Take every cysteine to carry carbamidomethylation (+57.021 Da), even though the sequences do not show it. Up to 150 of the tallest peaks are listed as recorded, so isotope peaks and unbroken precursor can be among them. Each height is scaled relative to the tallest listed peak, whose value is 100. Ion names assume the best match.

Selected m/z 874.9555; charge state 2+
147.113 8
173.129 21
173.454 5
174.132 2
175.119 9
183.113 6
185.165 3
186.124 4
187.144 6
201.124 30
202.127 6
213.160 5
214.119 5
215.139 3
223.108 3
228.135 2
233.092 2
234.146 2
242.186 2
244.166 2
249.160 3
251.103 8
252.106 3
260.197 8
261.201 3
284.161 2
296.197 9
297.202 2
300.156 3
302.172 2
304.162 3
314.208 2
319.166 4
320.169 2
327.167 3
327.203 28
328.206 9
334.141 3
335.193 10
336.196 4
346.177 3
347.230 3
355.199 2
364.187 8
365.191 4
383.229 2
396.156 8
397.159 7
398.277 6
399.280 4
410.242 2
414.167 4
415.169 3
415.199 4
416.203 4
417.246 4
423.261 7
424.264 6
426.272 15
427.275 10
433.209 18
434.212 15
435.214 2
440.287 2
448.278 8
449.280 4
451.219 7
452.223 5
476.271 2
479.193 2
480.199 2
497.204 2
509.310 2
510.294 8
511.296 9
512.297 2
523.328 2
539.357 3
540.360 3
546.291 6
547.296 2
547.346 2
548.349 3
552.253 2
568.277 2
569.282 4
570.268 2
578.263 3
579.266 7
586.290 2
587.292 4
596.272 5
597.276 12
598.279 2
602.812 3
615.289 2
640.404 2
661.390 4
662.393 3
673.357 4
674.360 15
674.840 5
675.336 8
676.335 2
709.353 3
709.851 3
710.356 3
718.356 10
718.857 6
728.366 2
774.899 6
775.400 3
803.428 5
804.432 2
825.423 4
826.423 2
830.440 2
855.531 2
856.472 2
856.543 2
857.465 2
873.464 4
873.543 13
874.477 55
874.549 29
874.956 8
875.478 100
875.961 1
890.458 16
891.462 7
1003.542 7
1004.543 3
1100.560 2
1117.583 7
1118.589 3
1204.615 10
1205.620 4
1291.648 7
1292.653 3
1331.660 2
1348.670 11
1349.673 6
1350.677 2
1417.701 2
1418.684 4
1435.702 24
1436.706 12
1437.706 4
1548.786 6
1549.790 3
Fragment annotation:
175.119 y1
304.162 y2
417.246 y3
546.291 y4
675.336 y5
803.428 y6
890.458 y7
1003.542 y8
1117.583 y9
1204.615 y10
602.812 y10^2+
1291.648 y11
1348.670 y12
674.840 y12^2+
1435.702 y13
718.356 y13^2+
1548.786 y14
774.899 y14^2+
825.423 y15^2+
201.124 b2
314.208 b3
1100.560 y9-17
1417.701 y13-18
1418.684 y13-17
709.353 y13-18^2+
183.113 b2-18
296.197 b3-18
383.229 b4-18
173.129 a2
874.956 parent^2+
187.144 int(TI-28)
215.139 int(TI)
228.135 int(NL)
284.161 int(TIS-18)
302.172 int(TIS)
174.132 a2 13C
202.127 b2 13C
297.202 b3-18 13C
547.296 y4 13C
676.335 y5 13C
709.851 y13-18^2+ 13C
710.356 y13-18^2+ 13C2
718.857 y13^2+ 13C
775.400 y14^2+ 13C
804.432 y6 13C
891.462 y7 13C
1004.543 y8 13C
1118.589 y9 13C
1205.620 y10 13C
1292.653 y11 13C
1349.673 y12 13C
1350.677 y12 13C2
1436.706 y13 13C
1437.706 y13 13C2
1549.790 y14 13C
Sequences that fit:
1. VTISGSSNLSKEEIER [firm, 99%]
Formula: C72H125N21O29
Error: +0.7 ppm
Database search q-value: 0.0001
From protein: Chaperone protein DnaK (dnaK, Q8RH05)
Organism: Fusobacterium nucleatum

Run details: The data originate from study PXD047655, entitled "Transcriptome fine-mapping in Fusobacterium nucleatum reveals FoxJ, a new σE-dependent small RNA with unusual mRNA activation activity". The sample material stems from Fusobacterium nucleatum subsp. nucleatum ATCC 23726. Conditions of this sample: strain: ATCC 23726; material: cells; genome: NZ_CP028109.1. Peptides were produced with trypsin as the protease. Note that the data were acquired on Orbitrap Fusion with HCD fragmentation.